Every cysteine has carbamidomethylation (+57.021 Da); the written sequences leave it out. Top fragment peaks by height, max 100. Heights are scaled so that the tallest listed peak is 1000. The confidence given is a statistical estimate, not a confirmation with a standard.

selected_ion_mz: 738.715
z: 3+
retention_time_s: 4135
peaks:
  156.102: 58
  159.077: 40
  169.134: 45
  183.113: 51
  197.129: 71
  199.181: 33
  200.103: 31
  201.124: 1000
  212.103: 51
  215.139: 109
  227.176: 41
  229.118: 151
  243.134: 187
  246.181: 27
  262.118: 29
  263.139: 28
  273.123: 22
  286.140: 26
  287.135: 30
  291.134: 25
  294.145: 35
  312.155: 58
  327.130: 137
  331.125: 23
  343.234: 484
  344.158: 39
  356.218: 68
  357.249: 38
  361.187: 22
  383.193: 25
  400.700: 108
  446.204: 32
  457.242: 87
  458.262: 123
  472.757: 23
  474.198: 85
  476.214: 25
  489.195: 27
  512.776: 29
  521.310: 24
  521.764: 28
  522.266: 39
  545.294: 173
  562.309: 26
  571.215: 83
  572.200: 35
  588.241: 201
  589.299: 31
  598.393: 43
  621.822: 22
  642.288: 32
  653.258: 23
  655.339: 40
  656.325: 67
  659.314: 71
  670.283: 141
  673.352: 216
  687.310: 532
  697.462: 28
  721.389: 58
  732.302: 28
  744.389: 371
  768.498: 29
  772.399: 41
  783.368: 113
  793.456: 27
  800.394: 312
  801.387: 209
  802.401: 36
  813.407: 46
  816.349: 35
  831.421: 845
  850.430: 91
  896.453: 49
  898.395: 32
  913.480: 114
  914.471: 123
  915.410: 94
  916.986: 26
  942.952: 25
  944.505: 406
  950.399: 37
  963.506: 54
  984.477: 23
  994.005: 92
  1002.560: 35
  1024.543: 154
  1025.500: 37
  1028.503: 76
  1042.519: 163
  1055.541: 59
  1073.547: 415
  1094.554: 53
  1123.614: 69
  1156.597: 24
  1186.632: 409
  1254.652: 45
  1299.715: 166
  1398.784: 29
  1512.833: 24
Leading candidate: DIPNDFNVIIEISAQSDPVK (very strong)
PTMs: none
Elemental formula: C98H156N24O34
Share of listed intensity explained: 67%
Backbone bonds with an ion: 14 of 19
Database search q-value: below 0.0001
Species: Cupriavidus necator
Annotated peaks: int(SA) at 159.077; int(PV-CO) at 169.134; int(PV) at 197.129; int(II-CO) at 199.181; int(AQ) at 200.103; a2 at 201.124; int(PN) at 212.103; int(IE-CO) at 215.139; int(II) at 227.176; b2 at 229.118; int(IE) at 243.134; y2 at 246.181; int(FN) at 262.118; int(SAQ) at 287.135; int(DPV) at 312.155; int(PND) at 327.130; int(QSD) at 331.125; y3 at 343.234; int(IIE) at 356.218; int(FNV) at 361.187; y4 at 458.262; y9++ at 472.757; int(PNDF) at 474.198; int(DFNV) at 476.214; y5 at 545.294; int(PNDFN) at 588.241; y6-H2O at 655.339; y6-NH3 at 656.325; y6 at 673.352; int(PNDFNV) at 687.310; y7 at 744.389; y8-H2O at 813.407; b7 at 816.349; y8 at 831.421; b8-NH3 at 898.395; y9 at 944.505; b9 at 1028.503; y10-H2O at 1055.541; y10 at 1073.547; y11 at 1186.632; y12 at 1299.715; y13 at 1398.784; y14 at 1512.833

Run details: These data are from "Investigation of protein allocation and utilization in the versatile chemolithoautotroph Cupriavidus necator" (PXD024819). In terms of species, the sample is from Cupriavidus necator H16. The sample: strain: H16 (DSM 428); genome: GCA_000009285.2; material: whole cells; setting: chemostat steady state; medium: minimal medium, ammonium limitation (fructose carbon source); dilution rate: 0.25 per hour. Digest: trypsin. Acquisition: HCD on Q Exactive HF.